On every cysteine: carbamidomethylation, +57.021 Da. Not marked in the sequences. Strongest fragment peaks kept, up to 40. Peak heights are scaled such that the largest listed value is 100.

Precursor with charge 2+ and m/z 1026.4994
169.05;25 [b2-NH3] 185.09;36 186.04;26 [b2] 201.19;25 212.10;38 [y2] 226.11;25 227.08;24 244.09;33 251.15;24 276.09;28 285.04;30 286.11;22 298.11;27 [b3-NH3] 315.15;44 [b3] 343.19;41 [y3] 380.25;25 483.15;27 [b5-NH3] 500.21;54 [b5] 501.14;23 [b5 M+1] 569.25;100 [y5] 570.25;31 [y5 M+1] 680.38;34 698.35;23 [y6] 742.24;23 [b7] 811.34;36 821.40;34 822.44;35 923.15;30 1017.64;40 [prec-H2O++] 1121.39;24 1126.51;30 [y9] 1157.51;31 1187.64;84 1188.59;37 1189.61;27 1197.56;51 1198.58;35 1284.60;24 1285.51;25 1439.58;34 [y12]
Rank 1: NAENAIEALK[Label:13C(6)15N(2)]EYEPEMGK[Label:13C(6)15N(2)]
Assignment confidence: 0.99
Calculated mass: 2050.9852 Da
Precursor error: -0.5 ppm
Explained intensity: 43%

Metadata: Origin (species): Homo sapiens. Analysis was carried out on Orbitrap Fusion. Fragment masses are of low resolution, good to about 0.5 m/z.